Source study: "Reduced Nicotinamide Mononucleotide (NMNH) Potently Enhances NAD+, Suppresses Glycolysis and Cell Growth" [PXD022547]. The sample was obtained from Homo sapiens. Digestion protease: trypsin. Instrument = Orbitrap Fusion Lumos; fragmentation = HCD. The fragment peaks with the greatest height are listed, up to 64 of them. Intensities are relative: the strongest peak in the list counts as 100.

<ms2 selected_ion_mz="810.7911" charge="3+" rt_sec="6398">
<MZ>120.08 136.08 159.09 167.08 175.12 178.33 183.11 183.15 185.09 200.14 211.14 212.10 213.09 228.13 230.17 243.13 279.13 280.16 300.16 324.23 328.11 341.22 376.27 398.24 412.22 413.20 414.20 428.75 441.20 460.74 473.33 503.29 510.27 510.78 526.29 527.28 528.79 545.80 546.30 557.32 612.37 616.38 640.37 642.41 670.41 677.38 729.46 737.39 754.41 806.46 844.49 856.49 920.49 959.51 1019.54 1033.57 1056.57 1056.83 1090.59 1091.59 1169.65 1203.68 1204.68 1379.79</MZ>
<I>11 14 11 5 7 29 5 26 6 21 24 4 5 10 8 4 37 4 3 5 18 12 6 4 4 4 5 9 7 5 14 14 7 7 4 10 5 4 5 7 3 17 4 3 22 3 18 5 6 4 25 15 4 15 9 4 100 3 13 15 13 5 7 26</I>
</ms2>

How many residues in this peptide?
22 residues long.

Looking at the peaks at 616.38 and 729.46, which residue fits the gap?
Taking the difference yields 113.08, in agreement with leucine or isoleucine (L/I), residue mass 113.08.

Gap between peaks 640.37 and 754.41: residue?
The gap is 114.04, which matches asparagine (N), residue mass 114.04.

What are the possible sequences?
NLLGELNPSIPLLPDDILSQIR
Chance of being right: 0.99
Competing matches: none found

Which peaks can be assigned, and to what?
175.12 -> y1, 503.29 -> y4, 616.38 -> y5, 729.46 -> y6, 844.49 -> y7, 959.51 -> y8, 1056.57 -> y9, 528.79 -> y9++, 1169.65 -> y10, 1379.79 -> y12, 228.13 -> b2, 341.22 -> b3, 398.24 -> b4, 527.28 -> b5, 640.37 -> b6, 754.41 -> b7, 1033.57 -> b10-H2O, 200.14 -> a2, 612.37 -> a6, 167.08 -> int(PS-H2O), 183.15 -> int(IP-CO), 185.09 -> int(PS), 211.14 -> int(IP), 212.10 -> int(NP), 213.09 -> int(PD), 243.13 -> int(EL), 300.16 -> int(LGE), 324.23 -> int(IPL), 328.11 -> int(PDD), 412.22 -> int(LNPS), 414.20 -> int(GELN), 441.20 -> int(LPDD)

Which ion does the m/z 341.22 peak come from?
At m/z 341.22 the ion is b3, which denotes the first 3 residues (NLL), charge 1+.

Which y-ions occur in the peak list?
y1, y4, y5, y6, y7, y8, y9, y10 and y12.

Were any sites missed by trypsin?
No missed cleavages.